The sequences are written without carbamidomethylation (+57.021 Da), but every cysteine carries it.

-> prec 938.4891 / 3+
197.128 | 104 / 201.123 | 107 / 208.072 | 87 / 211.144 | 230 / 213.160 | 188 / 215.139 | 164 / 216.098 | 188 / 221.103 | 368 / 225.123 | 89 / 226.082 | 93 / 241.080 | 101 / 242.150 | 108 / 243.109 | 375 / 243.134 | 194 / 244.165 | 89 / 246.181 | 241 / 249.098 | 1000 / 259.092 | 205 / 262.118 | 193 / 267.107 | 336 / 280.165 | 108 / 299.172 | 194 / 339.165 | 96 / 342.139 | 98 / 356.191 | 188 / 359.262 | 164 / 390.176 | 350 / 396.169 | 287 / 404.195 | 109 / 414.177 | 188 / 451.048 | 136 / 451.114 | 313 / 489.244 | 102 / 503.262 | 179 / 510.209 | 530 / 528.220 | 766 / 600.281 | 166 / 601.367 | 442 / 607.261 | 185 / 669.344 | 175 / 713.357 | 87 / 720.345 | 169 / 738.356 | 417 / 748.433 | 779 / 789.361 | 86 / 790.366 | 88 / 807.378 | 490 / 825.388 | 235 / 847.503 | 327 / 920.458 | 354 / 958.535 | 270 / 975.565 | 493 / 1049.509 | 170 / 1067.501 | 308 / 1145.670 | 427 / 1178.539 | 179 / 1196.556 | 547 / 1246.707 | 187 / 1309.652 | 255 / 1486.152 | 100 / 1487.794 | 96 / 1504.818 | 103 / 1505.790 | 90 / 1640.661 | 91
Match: (ac)-SHFNPLSLEELGSNTGIQVFNQIVK
Est. probability: 99%
Mods: acetylation on the N-terminus | Calculated monoisotopic mass: 2812.4396 Da | Error: +2.1 ppm | Explained intensity: 84% | Backbone bonds with an ion: 16 of 24 | Protein: Glia-derived nexin (SERPINE2, P07093) | Residues: 20-44 | Taxon: Homo sapiens | Order not shown by the fragments: S1-H2, P5-L6, L8-E10, G12-N14, G16-I17, V24-K25
Peak labels: 201.123 -> internal LS, 211.144 -> internal PL, 213.160 -> internal IV, 215.139 -> internal LE-CO, 216.098 -> internal NT, 225.123 -> internal LE-H2O, 241.080 -> internal EE-H2O, 242.150 -> internal IQ, 243.109 -> internal NQ, 243.134 -> internal LE, 244.165 -> y4²⁺, 246.181 -> y2, 249.098 -> b2-H2O, 259.092 -> internal EE, 262.118 -> internal FN, 267.107 -> b2, 299.172 -> internal GIQ, 356.191 -> internal NQI, 359.262 -> y3, 390.176 -> internal FNQ, 396.169 -> b3-H2O, 404.195 -> b7-H2O²⁺, 414.177 -> b3, 489.244 -> internal QVFN, 503.262 -> internal FNQI, 510.209 -> b4-H2O, 528.220 -> b4, 601.367 -> y5, 607.261 -> b5-H2O, 669.344 -> internal PLSLEE, 720.345 -> b6-H2O, 738.356 -> b6, 748.433 -> y6, 807.378 -> b7-H2O, 825.388 -> b7, 847.503 -> y7, 920.458 -> b8-H2O, 958.535 -> y8-NH3, 975.565 -> y8, 1049.509 -> b9-H2O, 1145.670 -> y10, 1178.539 -> b10-H2O, 1196.556 -> b10, 1246.707 -> y11, 1309.652 -> b11, 1487.794 -> y14-NH3, 1504.818 -> y14

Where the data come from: The sample was taken from Homo sapiens. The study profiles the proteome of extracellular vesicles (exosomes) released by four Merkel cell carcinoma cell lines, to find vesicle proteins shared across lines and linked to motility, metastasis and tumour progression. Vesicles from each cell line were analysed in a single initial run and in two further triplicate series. Experimental condition: health: Merkel cell carcinoma; material: extracellular vesicles (exosomes) from cell culture; strain: MCC13. Fragmentation = HCD.